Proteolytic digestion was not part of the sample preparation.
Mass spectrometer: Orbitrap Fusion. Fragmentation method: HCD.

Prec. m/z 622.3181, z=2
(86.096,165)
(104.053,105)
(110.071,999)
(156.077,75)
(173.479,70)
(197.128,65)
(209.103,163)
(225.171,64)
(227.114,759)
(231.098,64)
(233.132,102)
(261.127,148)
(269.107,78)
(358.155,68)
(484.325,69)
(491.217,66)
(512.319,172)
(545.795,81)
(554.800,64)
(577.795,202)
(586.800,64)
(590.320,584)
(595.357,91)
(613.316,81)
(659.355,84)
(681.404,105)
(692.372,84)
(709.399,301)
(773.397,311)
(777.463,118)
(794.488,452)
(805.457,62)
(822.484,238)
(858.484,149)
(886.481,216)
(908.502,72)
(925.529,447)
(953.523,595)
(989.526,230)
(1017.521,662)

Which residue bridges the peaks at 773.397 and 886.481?
The observed gap, 113.084, agrees with the residue mass of leucine or isoleucine (L/I), 113.084.

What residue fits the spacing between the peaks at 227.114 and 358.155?
The gap equals 131.041 and corresponds to methionine (M), which has a residue mass of 131.040.

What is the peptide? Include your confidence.
RLLEM[Oxidation]NLMHA [firm]

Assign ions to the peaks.
H immonium 110.071; y2 227.114; b8 1017.521; b8-CH4SO 953.523; precursor-CH4SO++ 590.320; b6 773.397; b6-CH4SO 709.399; b7-CH4SO 822.484; a8 989.526; b7 886.481; b9++ 577.795; b4 512.319; L/I immonium 86.096; y2-H2O 209.103; a7 858.484; M immonium 104.053; b5-CH4SO 595.357; b5 659.355; precursor-H2O++ 613.316; internal MH 269.107; a4 484.325; y3 358.155